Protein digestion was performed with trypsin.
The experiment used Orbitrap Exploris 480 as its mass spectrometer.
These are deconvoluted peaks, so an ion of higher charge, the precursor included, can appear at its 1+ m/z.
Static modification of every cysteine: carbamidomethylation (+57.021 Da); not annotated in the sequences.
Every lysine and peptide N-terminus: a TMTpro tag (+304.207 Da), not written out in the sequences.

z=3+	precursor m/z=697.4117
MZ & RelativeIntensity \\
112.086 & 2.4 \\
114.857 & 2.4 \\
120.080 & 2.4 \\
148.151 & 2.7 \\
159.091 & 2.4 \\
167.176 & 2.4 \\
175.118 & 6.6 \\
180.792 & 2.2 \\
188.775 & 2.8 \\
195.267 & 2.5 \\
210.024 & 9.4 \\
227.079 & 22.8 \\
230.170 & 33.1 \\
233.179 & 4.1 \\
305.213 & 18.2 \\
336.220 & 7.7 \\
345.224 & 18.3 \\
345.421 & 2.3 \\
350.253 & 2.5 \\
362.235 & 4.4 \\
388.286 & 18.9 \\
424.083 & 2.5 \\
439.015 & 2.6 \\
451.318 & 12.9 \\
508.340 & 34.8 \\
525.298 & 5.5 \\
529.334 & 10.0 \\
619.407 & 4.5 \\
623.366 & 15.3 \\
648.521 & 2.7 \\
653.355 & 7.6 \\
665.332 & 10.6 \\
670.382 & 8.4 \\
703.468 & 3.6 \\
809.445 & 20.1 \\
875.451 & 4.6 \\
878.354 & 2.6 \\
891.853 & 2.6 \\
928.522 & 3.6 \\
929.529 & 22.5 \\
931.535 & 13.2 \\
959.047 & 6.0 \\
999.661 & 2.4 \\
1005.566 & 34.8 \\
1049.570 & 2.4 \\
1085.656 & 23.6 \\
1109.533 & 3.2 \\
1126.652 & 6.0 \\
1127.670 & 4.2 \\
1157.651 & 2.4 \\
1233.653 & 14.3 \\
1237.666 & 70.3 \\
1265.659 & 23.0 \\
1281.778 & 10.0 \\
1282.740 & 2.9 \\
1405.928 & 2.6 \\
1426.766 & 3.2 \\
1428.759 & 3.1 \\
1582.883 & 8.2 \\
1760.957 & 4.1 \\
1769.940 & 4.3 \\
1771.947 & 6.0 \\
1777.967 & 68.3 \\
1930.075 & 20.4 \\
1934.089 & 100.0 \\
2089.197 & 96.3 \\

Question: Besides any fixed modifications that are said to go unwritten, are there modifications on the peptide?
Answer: No, none.

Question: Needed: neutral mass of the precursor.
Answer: Evaluating 3 × (m/z − 1.00728) gives 2089.213 Da.

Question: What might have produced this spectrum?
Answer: GYQKPVWDGK (confident, 99%)

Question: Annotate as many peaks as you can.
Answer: y_1 (451.318); y_2 (508.340); y_3 (623.366); y_4 (809.445); y_6 (1005.566); b_1 (362.235); b_2 (525.298); b_3 (653.355); b_4 (1085.656); b_6 (1281.778); b_8 (1582.883); immonium W (159.091); whole tag (305.213)

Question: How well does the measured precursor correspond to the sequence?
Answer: The theoretical m/z is 697.4120, which gives an error of -0.4 ppm.

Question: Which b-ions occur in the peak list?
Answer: b1, b2, b3, b4, b6 and b8.